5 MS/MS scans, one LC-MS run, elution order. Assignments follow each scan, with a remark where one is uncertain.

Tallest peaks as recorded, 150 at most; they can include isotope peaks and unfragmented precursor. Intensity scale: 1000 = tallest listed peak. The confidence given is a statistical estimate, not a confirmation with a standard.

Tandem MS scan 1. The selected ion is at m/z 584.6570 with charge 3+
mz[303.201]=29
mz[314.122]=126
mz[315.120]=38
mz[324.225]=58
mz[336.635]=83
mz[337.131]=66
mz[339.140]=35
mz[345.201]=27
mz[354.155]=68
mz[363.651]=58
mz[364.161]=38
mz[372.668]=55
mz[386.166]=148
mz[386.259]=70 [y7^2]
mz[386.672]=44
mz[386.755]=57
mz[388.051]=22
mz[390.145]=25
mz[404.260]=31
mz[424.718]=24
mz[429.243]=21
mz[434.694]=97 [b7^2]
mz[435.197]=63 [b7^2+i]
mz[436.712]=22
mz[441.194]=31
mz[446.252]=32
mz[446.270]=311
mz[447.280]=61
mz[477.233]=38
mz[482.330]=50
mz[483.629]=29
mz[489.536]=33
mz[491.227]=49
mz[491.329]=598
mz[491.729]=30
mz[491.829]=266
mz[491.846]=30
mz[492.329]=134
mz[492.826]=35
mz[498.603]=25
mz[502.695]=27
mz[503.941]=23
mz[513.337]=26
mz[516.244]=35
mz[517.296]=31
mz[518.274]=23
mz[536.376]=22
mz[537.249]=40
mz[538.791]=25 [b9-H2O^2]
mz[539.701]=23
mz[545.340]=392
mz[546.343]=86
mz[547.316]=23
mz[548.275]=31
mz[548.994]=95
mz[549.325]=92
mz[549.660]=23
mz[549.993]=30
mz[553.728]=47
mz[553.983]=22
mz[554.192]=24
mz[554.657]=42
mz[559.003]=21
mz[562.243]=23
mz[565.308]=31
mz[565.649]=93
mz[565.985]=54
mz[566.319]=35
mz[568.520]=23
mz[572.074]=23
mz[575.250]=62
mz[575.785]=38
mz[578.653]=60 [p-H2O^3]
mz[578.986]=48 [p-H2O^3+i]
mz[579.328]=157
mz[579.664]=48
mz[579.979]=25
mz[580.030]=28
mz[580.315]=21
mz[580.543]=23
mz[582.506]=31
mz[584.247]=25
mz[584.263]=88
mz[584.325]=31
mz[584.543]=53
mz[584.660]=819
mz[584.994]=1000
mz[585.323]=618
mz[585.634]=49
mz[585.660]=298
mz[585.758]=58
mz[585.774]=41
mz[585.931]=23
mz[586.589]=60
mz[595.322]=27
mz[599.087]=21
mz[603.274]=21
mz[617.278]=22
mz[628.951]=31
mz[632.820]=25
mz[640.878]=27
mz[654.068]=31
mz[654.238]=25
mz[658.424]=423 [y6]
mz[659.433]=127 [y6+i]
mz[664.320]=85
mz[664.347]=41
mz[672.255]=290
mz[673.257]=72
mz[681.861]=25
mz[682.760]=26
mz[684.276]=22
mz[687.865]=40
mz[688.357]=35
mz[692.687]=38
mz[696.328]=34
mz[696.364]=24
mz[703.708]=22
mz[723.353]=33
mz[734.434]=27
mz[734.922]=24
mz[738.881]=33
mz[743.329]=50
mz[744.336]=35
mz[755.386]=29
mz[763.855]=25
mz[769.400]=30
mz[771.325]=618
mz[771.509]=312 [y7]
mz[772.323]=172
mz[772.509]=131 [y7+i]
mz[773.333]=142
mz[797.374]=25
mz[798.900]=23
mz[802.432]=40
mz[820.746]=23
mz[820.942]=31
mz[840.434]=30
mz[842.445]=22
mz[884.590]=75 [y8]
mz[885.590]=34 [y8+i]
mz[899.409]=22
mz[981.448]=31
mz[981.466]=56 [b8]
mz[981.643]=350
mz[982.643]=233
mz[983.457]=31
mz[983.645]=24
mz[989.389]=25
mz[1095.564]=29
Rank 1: ENFKADYIIDILLGK
Reliability: low, 60%

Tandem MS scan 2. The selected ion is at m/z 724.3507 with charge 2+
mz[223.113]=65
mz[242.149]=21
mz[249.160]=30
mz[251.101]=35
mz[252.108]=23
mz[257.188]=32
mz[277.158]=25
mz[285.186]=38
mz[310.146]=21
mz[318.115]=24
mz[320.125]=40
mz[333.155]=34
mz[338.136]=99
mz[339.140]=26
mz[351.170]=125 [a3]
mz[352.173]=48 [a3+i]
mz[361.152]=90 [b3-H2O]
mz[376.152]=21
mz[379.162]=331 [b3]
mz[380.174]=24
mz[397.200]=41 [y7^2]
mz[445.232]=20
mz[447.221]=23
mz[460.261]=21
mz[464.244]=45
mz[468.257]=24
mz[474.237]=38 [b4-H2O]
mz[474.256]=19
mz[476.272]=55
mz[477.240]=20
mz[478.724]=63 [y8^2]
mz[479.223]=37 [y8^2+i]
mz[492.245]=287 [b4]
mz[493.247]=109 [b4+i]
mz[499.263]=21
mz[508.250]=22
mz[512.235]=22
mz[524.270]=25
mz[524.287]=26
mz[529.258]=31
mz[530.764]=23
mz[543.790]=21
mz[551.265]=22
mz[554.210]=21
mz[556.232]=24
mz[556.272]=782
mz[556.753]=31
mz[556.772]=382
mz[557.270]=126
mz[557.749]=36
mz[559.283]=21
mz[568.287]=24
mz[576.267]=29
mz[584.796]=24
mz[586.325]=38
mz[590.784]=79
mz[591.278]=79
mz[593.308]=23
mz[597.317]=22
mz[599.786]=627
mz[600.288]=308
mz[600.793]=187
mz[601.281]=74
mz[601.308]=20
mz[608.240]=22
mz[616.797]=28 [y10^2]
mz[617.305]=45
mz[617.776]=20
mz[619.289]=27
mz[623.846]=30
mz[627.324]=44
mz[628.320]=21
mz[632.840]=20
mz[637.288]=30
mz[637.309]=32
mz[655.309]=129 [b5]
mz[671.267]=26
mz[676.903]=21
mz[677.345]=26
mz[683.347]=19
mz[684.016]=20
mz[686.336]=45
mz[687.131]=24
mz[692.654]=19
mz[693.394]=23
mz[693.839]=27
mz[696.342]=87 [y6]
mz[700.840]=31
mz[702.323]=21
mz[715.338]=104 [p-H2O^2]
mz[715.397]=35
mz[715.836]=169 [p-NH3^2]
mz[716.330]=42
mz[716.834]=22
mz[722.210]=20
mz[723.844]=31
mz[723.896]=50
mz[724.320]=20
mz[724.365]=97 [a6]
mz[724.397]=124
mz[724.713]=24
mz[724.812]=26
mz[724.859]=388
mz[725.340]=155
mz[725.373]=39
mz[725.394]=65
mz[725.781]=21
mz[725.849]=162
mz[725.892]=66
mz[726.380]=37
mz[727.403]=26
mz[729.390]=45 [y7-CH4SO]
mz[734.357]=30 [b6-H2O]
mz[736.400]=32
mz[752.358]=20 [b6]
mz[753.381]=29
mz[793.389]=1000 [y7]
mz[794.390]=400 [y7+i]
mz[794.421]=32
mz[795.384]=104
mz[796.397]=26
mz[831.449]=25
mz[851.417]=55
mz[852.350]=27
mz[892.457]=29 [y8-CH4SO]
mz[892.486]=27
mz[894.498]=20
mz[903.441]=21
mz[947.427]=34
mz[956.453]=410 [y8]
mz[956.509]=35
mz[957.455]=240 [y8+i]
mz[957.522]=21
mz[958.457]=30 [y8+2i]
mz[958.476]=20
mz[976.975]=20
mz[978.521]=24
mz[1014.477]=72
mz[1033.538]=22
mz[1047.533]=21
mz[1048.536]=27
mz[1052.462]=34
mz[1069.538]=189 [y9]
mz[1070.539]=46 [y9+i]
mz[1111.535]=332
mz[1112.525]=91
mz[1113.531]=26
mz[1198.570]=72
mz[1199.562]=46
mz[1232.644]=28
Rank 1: NTYIYPPAFSM(+15.99)K
Reliability: high, 90%
Share of listed intensity explained: 37% | Order not fixed by the main ion series: N1-T2, P7-K12
Probably mixed in: SYSPYDM(+15.99)LESIK (2+), giving 251.101 (b2); 338.136 (b3); 476.272 (y4); 851.417 (y7); 1014.477 (y8); 1111.535 (y9); 1198.570 (y10)

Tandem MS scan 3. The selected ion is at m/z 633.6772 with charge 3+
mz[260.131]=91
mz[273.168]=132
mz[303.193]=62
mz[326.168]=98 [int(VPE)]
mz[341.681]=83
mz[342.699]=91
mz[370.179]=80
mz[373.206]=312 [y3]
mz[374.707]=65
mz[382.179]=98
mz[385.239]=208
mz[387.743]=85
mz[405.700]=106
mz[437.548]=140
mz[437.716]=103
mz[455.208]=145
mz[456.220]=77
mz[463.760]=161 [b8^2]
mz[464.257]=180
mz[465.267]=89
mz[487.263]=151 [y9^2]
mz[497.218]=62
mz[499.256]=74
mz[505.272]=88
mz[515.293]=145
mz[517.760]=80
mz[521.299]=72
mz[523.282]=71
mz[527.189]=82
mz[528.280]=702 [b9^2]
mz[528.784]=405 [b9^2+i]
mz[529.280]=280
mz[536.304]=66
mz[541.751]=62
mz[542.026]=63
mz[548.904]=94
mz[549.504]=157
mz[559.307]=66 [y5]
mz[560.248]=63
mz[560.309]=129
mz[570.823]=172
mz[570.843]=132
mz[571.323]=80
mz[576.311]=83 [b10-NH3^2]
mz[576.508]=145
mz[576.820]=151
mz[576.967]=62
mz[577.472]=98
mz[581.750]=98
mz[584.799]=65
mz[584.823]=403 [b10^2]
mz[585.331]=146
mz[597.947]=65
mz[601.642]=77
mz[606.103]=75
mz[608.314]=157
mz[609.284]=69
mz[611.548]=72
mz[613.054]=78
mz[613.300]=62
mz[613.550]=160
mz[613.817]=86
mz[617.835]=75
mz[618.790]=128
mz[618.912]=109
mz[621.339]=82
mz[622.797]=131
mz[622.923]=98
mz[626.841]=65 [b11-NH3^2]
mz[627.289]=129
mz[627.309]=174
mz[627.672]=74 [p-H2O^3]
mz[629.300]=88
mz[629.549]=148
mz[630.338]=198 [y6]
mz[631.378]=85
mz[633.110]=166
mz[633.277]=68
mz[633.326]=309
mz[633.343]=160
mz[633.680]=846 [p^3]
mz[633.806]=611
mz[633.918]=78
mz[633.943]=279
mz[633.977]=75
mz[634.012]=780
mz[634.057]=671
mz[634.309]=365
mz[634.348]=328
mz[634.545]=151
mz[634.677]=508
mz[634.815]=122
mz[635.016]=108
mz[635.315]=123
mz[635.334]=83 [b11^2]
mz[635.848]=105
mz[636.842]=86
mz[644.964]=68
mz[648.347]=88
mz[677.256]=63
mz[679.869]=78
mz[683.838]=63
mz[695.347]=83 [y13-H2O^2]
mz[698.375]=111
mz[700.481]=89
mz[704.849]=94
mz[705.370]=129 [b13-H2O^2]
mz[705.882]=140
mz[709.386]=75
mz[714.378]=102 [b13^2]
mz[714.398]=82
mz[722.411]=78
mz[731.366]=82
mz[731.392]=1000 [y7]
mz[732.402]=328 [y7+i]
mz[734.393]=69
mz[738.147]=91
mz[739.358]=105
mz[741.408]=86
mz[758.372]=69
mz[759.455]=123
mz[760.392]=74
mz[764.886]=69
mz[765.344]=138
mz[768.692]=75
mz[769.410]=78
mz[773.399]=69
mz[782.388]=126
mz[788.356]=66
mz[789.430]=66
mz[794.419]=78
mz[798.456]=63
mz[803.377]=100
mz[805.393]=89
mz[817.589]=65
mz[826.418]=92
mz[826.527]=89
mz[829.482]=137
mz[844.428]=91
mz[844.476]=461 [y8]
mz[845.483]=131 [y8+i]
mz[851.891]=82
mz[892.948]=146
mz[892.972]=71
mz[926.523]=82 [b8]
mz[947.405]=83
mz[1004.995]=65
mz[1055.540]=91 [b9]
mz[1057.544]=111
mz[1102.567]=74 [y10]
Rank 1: HKIIGTFEEITASVPEK
Reliability: high, 90%
Share of listed intensity explained: 28% | Order not fixed by the main ion series: H1-F7, P15-K17

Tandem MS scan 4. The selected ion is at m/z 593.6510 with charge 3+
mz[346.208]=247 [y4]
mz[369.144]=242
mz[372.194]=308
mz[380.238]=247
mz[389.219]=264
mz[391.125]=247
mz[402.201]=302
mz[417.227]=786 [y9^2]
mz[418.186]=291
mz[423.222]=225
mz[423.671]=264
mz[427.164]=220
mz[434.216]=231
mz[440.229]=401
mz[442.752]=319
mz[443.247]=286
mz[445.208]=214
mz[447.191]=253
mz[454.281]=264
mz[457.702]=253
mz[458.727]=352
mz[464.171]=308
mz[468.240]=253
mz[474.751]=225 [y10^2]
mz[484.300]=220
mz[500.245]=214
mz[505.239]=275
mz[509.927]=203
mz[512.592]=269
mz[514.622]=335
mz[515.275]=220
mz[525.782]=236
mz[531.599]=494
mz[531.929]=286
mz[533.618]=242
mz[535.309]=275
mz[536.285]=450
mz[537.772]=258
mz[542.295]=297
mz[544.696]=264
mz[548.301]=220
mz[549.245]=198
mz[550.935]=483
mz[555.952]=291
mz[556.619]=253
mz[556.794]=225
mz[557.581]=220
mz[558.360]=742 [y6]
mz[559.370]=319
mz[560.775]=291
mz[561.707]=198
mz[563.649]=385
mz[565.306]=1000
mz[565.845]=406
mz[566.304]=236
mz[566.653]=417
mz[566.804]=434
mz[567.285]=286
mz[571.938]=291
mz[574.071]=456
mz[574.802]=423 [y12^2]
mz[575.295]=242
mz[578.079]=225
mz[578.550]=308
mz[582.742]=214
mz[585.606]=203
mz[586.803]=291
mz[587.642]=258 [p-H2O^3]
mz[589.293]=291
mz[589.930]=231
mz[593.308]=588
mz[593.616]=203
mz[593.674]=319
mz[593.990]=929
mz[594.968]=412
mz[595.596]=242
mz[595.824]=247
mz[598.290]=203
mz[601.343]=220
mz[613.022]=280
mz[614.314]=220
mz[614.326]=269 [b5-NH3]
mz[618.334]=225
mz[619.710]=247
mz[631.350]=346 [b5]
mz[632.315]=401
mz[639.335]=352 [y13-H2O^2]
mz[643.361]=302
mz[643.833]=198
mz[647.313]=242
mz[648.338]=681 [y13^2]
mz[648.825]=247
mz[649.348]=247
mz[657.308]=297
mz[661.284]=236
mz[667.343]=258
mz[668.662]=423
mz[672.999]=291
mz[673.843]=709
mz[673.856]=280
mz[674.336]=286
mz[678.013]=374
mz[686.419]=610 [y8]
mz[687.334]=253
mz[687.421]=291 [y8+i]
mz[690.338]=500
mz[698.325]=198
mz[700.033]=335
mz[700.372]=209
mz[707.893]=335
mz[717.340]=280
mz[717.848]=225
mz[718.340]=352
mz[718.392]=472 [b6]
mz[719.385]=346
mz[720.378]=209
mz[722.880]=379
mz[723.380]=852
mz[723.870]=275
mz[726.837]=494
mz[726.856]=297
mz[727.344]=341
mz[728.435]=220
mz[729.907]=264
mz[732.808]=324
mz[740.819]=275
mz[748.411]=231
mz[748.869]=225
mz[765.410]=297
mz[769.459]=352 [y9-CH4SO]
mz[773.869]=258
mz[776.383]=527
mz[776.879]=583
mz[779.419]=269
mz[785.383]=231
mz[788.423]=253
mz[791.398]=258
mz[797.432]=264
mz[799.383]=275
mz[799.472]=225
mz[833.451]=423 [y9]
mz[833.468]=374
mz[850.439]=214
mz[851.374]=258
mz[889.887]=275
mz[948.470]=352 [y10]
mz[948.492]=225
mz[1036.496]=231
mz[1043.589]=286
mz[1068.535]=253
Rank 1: NKQIFSLDM(+15.99)GALVAGAK
Reliability: very high, 98%
Share of listed intensity explained: 14% | Order not fixed by the main ion series: N1-I4, G10-A11, L12-V13, A14-K17

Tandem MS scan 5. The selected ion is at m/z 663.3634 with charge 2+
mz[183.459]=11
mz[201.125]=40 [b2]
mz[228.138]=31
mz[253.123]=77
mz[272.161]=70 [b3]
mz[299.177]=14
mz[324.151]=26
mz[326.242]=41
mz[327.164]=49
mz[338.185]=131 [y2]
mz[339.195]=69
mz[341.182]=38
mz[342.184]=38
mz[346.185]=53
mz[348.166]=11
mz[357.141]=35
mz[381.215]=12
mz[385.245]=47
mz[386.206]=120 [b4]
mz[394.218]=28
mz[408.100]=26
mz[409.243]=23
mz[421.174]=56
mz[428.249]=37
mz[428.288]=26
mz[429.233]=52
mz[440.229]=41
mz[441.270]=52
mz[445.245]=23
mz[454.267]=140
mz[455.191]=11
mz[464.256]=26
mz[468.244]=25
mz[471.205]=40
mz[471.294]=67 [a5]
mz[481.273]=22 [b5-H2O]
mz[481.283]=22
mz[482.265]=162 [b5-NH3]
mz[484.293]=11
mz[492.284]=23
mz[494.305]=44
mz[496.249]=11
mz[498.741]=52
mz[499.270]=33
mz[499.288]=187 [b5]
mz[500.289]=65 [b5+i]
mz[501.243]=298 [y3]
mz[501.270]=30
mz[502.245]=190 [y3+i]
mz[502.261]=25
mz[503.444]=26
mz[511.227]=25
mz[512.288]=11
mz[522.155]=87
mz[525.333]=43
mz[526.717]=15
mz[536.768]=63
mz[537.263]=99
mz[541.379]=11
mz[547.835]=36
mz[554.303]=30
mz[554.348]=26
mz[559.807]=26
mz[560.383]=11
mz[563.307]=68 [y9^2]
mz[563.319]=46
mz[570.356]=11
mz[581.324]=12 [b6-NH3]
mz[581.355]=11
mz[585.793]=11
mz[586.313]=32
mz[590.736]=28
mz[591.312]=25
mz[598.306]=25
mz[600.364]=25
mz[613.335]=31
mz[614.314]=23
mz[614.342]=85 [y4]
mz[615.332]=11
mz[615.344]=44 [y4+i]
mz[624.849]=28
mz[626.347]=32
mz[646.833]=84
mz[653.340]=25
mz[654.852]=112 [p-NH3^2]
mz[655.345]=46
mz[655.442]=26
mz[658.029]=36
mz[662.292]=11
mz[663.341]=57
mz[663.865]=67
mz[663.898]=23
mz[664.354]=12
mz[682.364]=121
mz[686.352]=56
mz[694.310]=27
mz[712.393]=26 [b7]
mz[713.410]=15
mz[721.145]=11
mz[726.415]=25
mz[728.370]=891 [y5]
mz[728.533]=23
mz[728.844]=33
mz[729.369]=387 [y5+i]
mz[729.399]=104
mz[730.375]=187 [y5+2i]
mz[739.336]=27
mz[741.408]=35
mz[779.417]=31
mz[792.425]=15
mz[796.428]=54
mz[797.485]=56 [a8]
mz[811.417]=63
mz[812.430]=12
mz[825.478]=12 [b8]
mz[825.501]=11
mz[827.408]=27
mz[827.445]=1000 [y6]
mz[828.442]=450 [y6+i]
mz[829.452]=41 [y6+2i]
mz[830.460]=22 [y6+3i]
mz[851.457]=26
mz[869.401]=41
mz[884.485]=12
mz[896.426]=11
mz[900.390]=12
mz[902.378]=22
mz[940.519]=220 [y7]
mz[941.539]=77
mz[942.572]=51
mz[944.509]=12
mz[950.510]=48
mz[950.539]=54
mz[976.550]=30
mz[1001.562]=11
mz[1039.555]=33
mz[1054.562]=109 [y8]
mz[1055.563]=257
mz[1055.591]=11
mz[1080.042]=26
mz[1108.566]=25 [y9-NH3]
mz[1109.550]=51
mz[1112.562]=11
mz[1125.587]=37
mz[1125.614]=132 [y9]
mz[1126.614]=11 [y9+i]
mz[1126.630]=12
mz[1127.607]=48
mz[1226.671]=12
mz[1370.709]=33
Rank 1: SLANLVNIYYR
Reliability: very high, 99%
Share of listed intensity explained: 55% | Order not fixed by the main ion series: S1-L2, Y10-R11

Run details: The digestion used trypsin. Measurements were performed with timsTOF Pro as the instrument.